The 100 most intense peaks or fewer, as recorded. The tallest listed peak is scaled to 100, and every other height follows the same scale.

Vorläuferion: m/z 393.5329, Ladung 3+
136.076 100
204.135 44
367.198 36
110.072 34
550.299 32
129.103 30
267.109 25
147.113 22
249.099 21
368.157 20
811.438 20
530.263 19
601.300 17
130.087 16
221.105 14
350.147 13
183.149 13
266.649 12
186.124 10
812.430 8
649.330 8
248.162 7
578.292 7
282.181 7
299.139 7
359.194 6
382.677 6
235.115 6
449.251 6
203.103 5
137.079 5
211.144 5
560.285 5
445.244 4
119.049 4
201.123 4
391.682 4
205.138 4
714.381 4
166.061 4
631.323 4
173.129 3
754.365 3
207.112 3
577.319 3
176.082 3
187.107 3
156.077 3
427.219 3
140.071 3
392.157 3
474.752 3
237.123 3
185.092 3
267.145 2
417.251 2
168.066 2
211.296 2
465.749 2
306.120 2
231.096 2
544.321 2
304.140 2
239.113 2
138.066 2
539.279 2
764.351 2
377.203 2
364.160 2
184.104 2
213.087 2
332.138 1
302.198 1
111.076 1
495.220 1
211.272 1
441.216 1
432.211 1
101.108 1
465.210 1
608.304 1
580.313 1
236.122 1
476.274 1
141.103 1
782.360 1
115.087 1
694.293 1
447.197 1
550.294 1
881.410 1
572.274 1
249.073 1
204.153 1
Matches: {"TEHPLAYYGK": "99%"}
Monoisotopic mass: 1177.5768 Da
Precursor neutral mass: 1177.577 Da
Identified fragments: 101.108: immonium K, 110.072: immonium H, 111.076: immonium H M+1, 129.103: y1-H2O, 130.087: y1-NH3, 136.076: immonium Y, 137.079: immonium Y M+1, 147.113: y1, 183.149: int PL-CO, 184.104: y3²⁺, 186.124: y2-H2O, 187.107: y2-NH3, 203.103: a2, 204.135: y2, 205.138: y2 M+1, 211.144: int PL, 213.087: b2-H2O, 231.096: b2, 239.113: int EH-CO, 249.099: int EH-H2O, 267.109: int EH, 282.181: int PLA, 350.147: b3-H2O, 364.160: int EHP, 367.198: y3, 368.157: b3, 445.244: int PLAY, 447.197: b4-H2O, 465.210: b4, 474.752: y8²⁺, 530.263: y4, 539.279: y9²⁺, 550.299: a5, 560.285: b5-H2O, 578.292: b5, 601.300: y5, 631.323: b6-H2O, 649.330: b6, 714.381: y6, 811.438: y7

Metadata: Sample source (organism): Bacillus subtilis subsp. subtilis str. 168. Experimental condition: strain: 168. Proteins were digested with trypsin. Recorded on Q Exactive.